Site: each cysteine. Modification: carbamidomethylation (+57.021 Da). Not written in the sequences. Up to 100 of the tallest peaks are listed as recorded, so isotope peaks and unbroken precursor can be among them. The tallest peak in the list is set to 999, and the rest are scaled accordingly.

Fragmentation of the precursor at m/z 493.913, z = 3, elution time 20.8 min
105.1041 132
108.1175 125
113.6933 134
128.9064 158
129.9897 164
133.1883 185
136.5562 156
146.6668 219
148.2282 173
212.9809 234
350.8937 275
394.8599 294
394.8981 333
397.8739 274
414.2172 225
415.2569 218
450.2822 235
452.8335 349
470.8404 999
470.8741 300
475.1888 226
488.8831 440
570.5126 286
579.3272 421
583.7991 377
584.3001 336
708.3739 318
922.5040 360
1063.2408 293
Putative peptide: QNAPM[+15.9949]TLEEFRK (0.90)
PTMs: oxidation on M5
Calculated mass: 1478.7188 Da
Matched intensity: 25%
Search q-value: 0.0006
Protein: Golgi-specific brefeldin A-resistance guanine nucleotide exchange factor 1 (GBF1, Q92538)
Position in protein: 846-857
Observed mass: 1478.717 Da
Stretches of unproven order: Q1-A3, P4-M5, T6-L7, F10-K12
Fragment assignments: 450.28 y3 | 579.33 y4 | 583.80 y9++ | 584.30 y9++ iso1 | 708.37 y5 | 922.50 y7

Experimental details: Sampled organism(s): Homo sapiens. Purified dynactin crosslinked with BS3, acetone precipitated, reduced, alkylated, Lys-C/trypsin digested; crosslinks enriched by SCX or peptide SEC fractionation; nanoLC on 50 cm EASY-Spray column, Orbitrap Fusion Lumos data-dependent acquisition. The sample: run type: fraction series; material: purified dynactin complex from brain; treatment: BS3 crosslinking; dose: 1.5 mM BS3; time: 2 hours crosslinking at 4 °C; extract: strong cation exchange crosslink enrichment; fraction: SCX fractions 16-17. Proteolysis: trypsin. Mass spectrometer: Orbitrap Fusion Lumos.